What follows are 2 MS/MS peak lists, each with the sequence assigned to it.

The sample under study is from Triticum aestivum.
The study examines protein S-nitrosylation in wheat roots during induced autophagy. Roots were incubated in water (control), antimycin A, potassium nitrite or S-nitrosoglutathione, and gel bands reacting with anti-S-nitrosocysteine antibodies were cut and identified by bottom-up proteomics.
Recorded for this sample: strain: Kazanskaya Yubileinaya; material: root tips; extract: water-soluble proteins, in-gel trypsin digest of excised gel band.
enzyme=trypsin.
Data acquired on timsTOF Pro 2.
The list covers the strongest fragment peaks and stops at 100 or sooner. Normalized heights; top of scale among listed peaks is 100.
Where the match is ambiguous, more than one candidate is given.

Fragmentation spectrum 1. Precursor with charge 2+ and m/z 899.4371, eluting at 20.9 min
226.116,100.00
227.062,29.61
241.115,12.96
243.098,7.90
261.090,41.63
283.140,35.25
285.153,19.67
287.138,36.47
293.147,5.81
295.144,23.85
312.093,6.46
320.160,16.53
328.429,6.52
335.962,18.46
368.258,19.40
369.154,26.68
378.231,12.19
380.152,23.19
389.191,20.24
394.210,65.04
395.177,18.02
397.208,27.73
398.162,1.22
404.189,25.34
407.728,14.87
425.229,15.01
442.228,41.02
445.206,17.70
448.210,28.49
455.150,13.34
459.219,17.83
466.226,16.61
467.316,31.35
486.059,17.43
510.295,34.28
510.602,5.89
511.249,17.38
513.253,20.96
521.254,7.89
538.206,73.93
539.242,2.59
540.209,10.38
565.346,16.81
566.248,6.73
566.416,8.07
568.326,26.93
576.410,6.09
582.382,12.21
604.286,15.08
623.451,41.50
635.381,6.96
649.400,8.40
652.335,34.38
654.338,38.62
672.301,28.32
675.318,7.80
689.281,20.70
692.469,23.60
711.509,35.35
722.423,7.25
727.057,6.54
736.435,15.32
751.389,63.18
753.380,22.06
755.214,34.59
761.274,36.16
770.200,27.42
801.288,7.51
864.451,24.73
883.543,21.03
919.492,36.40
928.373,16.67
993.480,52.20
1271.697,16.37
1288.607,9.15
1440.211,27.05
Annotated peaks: 397.208 -> y3 | 510.295 -> y4 | 654.338 -> y6 | 751.389 -> y7 | 398.162 -> b4 | 511.249 -> b5 | 1288.607 -> b12 | 293.147 -> y2-NH3 | 380.152 -> b4-H2O
Peptide candidates: {"DGPQLYMIEPSGLSYK": "good, 90%"}

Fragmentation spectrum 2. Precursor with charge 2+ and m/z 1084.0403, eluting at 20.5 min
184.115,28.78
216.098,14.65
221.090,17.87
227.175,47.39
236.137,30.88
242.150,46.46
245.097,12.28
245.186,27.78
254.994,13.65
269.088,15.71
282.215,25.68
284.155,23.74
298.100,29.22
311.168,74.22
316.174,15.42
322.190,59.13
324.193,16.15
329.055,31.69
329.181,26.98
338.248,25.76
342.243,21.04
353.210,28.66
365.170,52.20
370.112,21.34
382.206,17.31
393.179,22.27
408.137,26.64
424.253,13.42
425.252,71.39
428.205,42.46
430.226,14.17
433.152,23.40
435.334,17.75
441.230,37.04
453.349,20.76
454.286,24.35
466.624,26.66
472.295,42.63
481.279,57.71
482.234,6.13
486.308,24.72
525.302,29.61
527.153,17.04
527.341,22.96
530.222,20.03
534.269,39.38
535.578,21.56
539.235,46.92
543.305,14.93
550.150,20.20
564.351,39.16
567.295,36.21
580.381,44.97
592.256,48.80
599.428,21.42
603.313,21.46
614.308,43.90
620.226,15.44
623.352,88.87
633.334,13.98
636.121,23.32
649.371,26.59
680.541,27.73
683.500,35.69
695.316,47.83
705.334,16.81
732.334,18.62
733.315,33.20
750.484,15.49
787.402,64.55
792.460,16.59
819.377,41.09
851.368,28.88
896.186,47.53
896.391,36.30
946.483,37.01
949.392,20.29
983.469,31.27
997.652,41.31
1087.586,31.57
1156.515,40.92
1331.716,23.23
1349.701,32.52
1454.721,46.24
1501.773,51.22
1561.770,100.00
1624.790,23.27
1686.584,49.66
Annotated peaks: 322.190 -> y2 | 534.269 -> y4 | 1624.790 -> y15 | 242.150 -> b2 | 329.181 -> b3 | 543.305 -> b5 | 311.168 -> b3-H2O | 424.253 -> b4-H2O | 525.302 -> b5-H2O | 623.352 -> b6-NH3
Peptide candidates: {"IQSLTPNIGVVYSGM[Oxidation]GPDFR": "good, 90%"}